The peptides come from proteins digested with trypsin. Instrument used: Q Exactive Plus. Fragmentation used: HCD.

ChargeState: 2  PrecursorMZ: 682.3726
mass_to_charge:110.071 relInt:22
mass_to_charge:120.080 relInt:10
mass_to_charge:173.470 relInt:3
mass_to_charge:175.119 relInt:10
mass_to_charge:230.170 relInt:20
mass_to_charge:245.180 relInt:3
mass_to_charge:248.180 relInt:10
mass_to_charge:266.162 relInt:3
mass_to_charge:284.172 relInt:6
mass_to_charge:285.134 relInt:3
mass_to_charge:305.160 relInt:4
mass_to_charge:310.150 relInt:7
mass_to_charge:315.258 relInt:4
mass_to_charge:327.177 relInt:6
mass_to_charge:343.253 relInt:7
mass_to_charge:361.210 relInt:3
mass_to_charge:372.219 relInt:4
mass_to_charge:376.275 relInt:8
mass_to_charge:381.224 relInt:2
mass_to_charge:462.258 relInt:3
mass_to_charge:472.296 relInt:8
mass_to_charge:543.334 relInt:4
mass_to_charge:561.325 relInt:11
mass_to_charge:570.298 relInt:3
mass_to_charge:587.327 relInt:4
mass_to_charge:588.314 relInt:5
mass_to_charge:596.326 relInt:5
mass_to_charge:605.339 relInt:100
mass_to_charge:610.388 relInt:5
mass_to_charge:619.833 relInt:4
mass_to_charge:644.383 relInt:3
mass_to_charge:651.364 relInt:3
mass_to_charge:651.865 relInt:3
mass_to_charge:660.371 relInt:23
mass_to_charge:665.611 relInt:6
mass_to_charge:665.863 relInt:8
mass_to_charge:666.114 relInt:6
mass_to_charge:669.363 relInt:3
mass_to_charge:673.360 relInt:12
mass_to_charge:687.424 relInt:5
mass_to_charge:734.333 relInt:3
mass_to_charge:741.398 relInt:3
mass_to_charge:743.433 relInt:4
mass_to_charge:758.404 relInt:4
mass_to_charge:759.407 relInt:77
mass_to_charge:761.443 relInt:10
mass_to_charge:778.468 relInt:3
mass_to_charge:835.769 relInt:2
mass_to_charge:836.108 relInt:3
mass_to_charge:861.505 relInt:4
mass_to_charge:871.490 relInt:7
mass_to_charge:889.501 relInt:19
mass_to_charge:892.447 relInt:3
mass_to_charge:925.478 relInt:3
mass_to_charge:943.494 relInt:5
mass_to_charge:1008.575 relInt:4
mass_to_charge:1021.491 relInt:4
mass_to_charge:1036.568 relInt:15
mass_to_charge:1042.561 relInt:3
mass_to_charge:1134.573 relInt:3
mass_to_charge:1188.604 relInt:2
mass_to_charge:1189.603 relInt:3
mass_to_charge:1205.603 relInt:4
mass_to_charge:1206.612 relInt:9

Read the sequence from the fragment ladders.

For precursor m/z 682.3726 and charge 2+: neutral mass 1362.731 Da.

y ions, from the C-terminus, starting at water plus a proton (19.018):
y1 175.119: +156.101 = R
y? 605.339: +430.220 = a gap, not read here
y? 892.447: +287.108 = maybe T + W; order not shown
y? 1021.491: +129.044 = E
Subtract the last y ion from the whole peptide (MH+): 342.25 = L/I with the terminal +229.16

b ions, from the N-terminus, starting at a proton (1.007):
b1 343.253: +342.246 = L/I with the terminal +229.16
b2 472.296: +129.043 = E
b3 543.334: +71.038 = A
b4 644.383: +101.049 = T
b5 759.407: +115.024 = D
b7 943.494: +184.087 = maybe P + S; order not shown
b8 1042.561: +99.067 = V
Delta (MH+ - H2O - last b): 303.17 = maybe F + R; order not shown

From b 1042.561, y 175.119 and the neutral mass: 147.07 = F

These steps get as far as (tmt)-LEATD{184.087}VFR, leaving the gaps open. Mass does not tell L from I, so L stands for either.

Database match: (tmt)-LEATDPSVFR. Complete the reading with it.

Gap 184.087 -> PS (184.085)
Calculated mass 1362.735 Da; observed 1362.731 Da.

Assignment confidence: very high
Interpreted peaks: 605.339: y5, 759.407: b5, 230.170: whole tag, 175.119: y1, 120.080: F immonium, 472.296: b2, 343.253: b1, 943.494: b7, 588.314: y5-NH3, 315.258: a1, 587.327: y5-H2O, 1021.491: y9, 305.160: y2-NH3, 543.334: b3, 925.478: b7-H2O, 892.447: y8, 1042.561: b8, 644.383: b4, 741.398: b5-H2O